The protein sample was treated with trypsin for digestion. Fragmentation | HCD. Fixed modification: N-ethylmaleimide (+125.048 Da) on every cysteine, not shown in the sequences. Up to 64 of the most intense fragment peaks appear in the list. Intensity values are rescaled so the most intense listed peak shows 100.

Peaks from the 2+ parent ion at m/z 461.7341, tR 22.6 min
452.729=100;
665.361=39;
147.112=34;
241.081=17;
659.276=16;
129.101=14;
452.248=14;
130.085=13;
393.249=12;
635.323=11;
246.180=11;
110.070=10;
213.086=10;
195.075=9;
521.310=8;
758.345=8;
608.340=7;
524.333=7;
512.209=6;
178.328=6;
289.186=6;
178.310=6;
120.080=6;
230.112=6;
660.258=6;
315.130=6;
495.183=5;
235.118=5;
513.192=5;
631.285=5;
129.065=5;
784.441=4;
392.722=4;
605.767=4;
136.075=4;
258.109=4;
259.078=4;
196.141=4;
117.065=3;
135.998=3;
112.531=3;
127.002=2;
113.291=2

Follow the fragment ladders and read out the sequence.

Precursor m/z 461.7341, charge 2+, neutral mass 921.454 Da.

Start at 19.018 (water plus a proton) and follow the y series from the C-terminus:
y1 147.112: +128.094 = K
y2 246.180: +99.068 = V
y3 393.249: +147.069 = F
y4 521.310: +128.061 = Q
y5 608.340: +87.030 = S
y6 665.361: +57.021 = G
Mass difference, last y ion to MH+: 257.10 = a mass that would fit A + W, or E + Q

Beginning at a proton (1.007), read the b ions from the N-terminus:
b2 258.109: +257.102 = a mass that would fit A + W, or E + Q
b3 315.130: +57.021 = G

What the steps support is (257.102 Da)GSQFVK; they leave the rest open.

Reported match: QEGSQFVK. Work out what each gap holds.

257.102 = QE (calculated 257.101)
The peptide's calculated mass is 921.456 Da.

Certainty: 99%
Annotated peaks: 452.729 is precursor-H2O++; 665.361 is y6; 147.112 is y1; 241.081 is b2-NH3; 659.276 is b6-H2O; 129.101 is y1-H2O; 130.085 is y1-NH3; 393.249 is y3; 246.180 is y2; 521.310 is y4; 758.345 is b7-H2O; 608.340 is y5; 512.209 is b5-H2O; 120.080 is imm F; 230.112 is a2; 660.258 is b6-NH3; 315.130 is b3; 513.192 is b5-NH3; 258.109 is b2